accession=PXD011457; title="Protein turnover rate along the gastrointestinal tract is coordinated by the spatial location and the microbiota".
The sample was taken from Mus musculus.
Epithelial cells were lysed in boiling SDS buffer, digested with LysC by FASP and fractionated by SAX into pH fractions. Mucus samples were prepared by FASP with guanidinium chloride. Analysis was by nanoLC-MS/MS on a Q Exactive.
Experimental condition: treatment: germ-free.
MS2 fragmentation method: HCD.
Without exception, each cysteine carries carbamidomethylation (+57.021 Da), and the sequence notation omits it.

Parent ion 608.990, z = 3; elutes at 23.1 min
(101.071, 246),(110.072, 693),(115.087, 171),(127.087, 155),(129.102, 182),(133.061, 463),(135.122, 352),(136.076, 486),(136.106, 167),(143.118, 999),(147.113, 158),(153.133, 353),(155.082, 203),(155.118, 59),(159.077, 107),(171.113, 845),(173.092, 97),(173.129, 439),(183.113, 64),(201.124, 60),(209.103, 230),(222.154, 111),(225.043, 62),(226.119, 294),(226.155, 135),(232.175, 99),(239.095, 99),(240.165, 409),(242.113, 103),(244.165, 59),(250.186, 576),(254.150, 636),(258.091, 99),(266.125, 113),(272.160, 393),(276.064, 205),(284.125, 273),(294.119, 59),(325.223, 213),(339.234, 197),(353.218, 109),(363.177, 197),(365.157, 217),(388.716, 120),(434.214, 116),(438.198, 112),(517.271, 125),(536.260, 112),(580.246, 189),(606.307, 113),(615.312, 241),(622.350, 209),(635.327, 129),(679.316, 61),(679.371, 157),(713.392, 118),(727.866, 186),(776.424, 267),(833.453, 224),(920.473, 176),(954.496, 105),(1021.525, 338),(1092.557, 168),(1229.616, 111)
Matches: {"VATVPQHATSGPGPADVSK[+6.0201]": "99%"}
PTMs: a heavy SILAC label on K19 | Elemental formula: C72[13C]6H127N23O27 | Theoretical neutral mass: 1823.9473 Da | Neutral mass: 1823.948 Da
Annotated peaks:
153.133	y1
240.165	y2
339.234	y3
622.350	y6
679.371	y7
776.424	y8
388.716	y8^2+
833.453	y9
920.473	y10
1021.525	y11
1092.557	y12
1229.616	y13
615.312	y13^2+
727.866	y15^2+
171.113	b2
272.160	b3
135.122	y1-18
136.106	y1-17
222.154	y2-18
606.307	y13-18^2+
254.150	b3-18
353.218	b4-18
143.118	a2
244.165	a3
127.087	int. GP-28
155.082	int. GP
173.092	int. AT
173.129	int. TV-28
183.113	int. TV-18
201.124	int. TV
209.103	int. HA
226.119	int. PQ
242.113	int. SGP
266.125	int. QH
284.125	int. PAD
363.177	int. PQH
434.214	int. PQHA
438.198	int. PGPAD
101.071	Imm-Q
110.072	Imm-H